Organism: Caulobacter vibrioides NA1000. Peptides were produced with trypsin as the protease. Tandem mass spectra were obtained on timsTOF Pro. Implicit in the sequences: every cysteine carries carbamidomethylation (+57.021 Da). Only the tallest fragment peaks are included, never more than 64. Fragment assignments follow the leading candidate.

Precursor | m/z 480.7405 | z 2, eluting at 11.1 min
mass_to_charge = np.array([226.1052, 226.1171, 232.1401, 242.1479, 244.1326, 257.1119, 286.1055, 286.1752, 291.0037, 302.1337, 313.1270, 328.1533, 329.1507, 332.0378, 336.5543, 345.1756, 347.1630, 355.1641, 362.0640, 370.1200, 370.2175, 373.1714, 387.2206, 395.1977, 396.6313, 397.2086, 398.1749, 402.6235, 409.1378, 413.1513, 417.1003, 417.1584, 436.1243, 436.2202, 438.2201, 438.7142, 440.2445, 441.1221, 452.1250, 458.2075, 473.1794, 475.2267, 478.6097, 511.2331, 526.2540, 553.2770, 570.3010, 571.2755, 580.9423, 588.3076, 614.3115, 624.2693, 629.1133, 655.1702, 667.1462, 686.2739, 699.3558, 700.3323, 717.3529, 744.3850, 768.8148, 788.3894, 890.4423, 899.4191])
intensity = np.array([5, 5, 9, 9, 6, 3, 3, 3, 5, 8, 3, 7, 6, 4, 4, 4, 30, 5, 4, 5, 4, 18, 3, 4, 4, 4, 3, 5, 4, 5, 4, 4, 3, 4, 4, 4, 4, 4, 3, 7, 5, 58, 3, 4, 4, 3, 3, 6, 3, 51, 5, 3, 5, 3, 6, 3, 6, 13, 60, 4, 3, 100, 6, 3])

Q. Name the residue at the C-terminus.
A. Arginine, symbol R.

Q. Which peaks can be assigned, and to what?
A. 232.1401 is y2 | 347.1630 is y3 | 475.2267 is y4 | 588.3076 is y5 | 717.3529 is y6 | 788.3894 is y7 | 244.1326 is b3 | 373.1714 is b4 | 614.3115 is b6 | 571.2755 is y5-NH3 | 700.3323 is y6-NH3 | 436.2202 is y8-H2O++ | 226.1171 is b3-H2O | 355.1641 is b4-H2O | 345.1756 is a4 | 242.1479 is internal-LQ | 302.1337 is internal-TAE

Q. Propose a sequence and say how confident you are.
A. ATAELQN[Deamidated]GR
Reliability: confident